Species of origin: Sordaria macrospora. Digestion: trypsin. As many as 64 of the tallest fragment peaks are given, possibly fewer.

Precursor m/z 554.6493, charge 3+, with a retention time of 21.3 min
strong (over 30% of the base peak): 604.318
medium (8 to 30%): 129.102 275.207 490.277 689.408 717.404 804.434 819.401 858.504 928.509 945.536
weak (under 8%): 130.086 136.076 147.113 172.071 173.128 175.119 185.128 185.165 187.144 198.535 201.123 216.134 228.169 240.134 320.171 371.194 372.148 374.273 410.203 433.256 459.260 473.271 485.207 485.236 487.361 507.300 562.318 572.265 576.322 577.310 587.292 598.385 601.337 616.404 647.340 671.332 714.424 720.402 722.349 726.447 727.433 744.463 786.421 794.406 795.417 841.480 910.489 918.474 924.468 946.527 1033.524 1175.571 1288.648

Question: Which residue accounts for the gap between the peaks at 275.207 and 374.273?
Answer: Measured gap 99.066 versus residue mass 99.068: a match to valine (V).

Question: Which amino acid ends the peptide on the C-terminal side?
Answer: Lysine, written K.

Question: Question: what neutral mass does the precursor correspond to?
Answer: Taking the proton mass 1.00728 off the m/z and then multiplying by 3 gives 1660.926 Da.

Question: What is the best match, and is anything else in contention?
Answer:
* RYLGNISNQELVKK (prob. 0.99)

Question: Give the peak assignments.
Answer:
129.102,y1-H2O
130.086,y1-NH3
136.076,Y immonium
147.113,y1
172.071,int GN
173.128,int IS-CO
201.123,int IS
228.169,int VK
275.207,y2
320.171,b2
371.194,int QEL
372.148,int NQE
374.273,y3
433.256,b3
473.271,y8²⁺
485.236,int NQEL
487.361,y4
490.277,b4
576.322,a5
587.292,b5-NH3
598.385,y5-H2O
604.318,b5
616.404,y5
689.408,a6
717.404,b6
726.447,y6-H2O
727.433,y6-NH3
744.463,y6
786.421,b7-H2O
804.434,b7
841.480,y7-NH3
858.504,y7
918.474,b8
928.509,y8-NH3
945.536,y8
1175.571,b10

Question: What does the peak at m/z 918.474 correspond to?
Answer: Identity of m/z 918.474: b8 - the first 8 residues (RYLGNISN), charge 1+.

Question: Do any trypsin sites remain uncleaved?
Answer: 2 (after R1 and K13).